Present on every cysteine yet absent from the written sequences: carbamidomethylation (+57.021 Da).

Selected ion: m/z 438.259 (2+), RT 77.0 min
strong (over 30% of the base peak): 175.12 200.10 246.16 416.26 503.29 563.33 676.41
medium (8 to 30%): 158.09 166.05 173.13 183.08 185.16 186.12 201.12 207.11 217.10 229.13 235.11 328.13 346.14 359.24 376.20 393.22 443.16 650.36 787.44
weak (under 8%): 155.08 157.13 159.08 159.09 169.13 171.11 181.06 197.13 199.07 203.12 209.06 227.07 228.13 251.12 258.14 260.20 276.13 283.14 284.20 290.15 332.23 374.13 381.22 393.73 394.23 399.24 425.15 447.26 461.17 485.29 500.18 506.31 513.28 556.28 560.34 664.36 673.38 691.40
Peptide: AQLGLFAR - confident
Modified residues: none
Monoisotopic mass: 874.5025 Da
Intensity explained: 41%
Cleavages seen: 6 of 7
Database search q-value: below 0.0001
From protein: Bordetella uptake gene family protein (SPO1073, Q5LUI1)
Measured neutral mass: 874.503 Da
Order taken from the database: A1-Q2
Fragment assignments: y1-NH3 158.09; int LG 171.11; y1 175.12; b2-NH3 183.08; b2 200.10; y2-NH3 229.13; y2 246.16; int LGL 284.20; y3-NH3 376.20; y3 393.22; y4 506.31; y5 563.33; y6 676.41; y7-NH3 787.44

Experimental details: Species in the dataset: Alteromonas macleodii and Ruegeria pomeroyi DSS-3. The digest was prepared with trypsin. Spectra were acquired on Orbitrap Fusion.